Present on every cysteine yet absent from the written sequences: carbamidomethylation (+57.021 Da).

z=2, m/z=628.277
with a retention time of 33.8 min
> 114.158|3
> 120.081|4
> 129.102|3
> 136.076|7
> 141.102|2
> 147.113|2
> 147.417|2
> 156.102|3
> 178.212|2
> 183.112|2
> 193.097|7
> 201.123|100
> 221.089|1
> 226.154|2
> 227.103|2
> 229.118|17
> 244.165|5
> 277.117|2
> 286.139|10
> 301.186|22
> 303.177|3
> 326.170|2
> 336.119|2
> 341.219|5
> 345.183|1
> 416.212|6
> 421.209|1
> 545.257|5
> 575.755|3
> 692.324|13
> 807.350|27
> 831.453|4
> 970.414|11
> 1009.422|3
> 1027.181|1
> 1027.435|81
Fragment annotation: 147.113 -> y1 +K, 244.165 -> y2 +P, 301.186 -> y3 +G, 416.212 -> y4 +D, 545.257 -> y5 +E, 692.324 -> y6 +F, 807.350 -> y7 +D, 970.414 -> y8 +Y, 1027.435 -> y9 +G, 229.118 -> b2 +DI, 286.139 -> b3 +G, 129.102 -> y1-18, 226.154 -> y2-18, 1009.422 -> y9-18, 201.123 -> a2, 193.097 -> int. GY-28, 221.089 -> int. GY, 277.117 -> int. FE, 336.119 -> int. GYD, 120.081 -> imm(F), 136.076 -> imm(Y)
Sequence: DIGYDFEDGPK
Est. probability: 0.99
PTMs: none
Matched intensity: 90%
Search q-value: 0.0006
Measured neutral mass: 1254.539 Da
Cleavage: one end was not made by the enzyme

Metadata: Synthetic tryptic peptide pools, 1 h LC gradient, Orbitrap Fusion Lumos, DDA with HCD, ion trap CID, ETD fragmentation methods. Experimental condition: run type: standard; material: synthetic tryptic peptide pool. Tandem mass spectra were obtained by HCD. These are synthetic peptides, not a digest.